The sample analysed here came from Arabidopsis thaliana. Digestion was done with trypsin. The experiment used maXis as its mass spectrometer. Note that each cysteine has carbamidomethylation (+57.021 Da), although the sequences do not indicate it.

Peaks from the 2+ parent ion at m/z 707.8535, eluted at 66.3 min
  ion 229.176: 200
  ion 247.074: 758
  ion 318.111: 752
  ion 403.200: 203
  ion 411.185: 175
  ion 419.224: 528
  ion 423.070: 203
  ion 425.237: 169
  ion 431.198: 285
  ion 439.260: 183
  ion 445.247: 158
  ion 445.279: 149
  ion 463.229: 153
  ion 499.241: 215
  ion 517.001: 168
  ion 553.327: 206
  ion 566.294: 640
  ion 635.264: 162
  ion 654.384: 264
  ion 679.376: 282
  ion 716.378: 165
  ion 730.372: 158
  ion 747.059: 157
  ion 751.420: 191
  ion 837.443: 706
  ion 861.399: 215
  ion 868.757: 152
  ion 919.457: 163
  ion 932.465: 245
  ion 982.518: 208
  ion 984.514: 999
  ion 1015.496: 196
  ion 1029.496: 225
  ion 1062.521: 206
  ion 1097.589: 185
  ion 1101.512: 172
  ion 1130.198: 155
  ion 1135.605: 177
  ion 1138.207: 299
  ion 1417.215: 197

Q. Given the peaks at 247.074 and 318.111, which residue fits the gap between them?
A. The step is 71.037; alanine (A) has residue mass 71.037 and matches it.

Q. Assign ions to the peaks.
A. 419.224 = y5, 566.294 = y6, 679.376 = y7, 837.443 = y9, 984.514 = y10, 1097.589 = y11, 247.074 = b2, 318.111 = b3, 431.198 = b4, 403.200 = a4

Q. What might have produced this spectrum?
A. MDALFSALFGGTGK [99%]

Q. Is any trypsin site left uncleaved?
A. There are none.

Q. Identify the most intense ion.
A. Ion: y10. m/z: 984.514. Corresponds to the last 10 residues (FSALFGGTGK), charge 1+.

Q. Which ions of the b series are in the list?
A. b2, b3 and b4.

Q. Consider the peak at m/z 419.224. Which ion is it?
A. m/z 419.224 is assigned as y5, that is, the last 5 residues (GGTGK), charge 1+.